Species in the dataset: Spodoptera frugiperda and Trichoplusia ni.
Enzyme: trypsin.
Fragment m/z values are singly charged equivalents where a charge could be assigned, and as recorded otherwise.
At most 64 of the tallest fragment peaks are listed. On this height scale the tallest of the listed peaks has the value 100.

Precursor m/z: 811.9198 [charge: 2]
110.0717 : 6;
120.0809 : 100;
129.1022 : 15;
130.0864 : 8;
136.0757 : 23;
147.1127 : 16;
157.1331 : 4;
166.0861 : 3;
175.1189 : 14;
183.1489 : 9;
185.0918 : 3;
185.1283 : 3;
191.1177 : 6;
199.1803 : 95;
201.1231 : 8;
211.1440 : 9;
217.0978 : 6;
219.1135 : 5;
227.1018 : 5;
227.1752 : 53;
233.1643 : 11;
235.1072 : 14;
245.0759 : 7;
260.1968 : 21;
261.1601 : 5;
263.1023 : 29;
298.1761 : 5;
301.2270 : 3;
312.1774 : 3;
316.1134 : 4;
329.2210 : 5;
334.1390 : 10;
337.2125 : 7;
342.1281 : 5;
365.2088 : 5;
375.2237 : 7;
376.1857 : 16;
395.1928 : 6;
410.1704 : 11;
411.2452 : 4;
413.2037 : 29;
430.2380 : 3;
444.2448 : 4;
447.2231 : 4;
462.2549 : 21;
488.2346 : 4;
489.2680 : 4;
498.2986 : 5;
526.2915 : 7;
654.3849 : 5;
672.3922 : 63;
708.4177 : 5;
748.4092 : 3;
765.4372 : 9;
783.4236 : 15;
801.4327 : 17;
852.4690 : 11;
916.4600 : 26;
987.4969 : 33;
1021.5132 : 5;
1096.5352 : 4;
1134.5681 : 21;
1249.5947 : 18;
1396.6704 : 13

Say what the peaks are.
120.0809,imm(F)
199.1803,a2
672.3922,y6
227.1752,b2
987.4969,y9
263.1023,FD internal
413.2037,PLSD internal
916.4600,y8
260.1968,y2
1134.5681,y10
462.2549,y4
1249.5947,y11
801.4327,y7
376.1857,LFD internal
147.1127,y1
129.1022,y1-H2O
783.4236,y7-H2O
235.1072,FD-CO internal
1396.6704,y12
410.1704,FDF internal
233.1643,LF-CO internal
334.1390,DFA internal
183.1489,PL-CO internal
211.1440,PL internal
201.1231,LS internal
130.0864,y1-NH3
245.0759,DE internal
375.2237,y3
191.1177,FA-CO internal
219.1135,FA internal
654.3849,y6-H2O
298.1761,PLS internal
227.1018,EP internal
342.1281,DEP internal
261.1601,LF internal
316.1134,ADE internal
444.2448,y4-H2O
489.2680,b4

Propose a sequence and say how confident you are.
LLFDFADEPLSDLK
Confidence: 99%
Other contenders: none

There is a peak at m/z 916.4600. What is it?
The ion y8 gives the peak at m/z 916.4600; it corresponds to the last 8 residues (DEPLSDLK), charge 1+.

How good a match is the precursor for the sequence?
The computed m/z is 811.9192; the error is therefore +0.7 ppm.

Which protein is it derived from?
Serine/threonine protein phosphatase 2A regulatory subunit (SFRICE_007633, A0A2H1WQT3, Spodoptera frugiperda), residues 144 to 157; the same sequence is also encoded elsewhere (other genes: 2).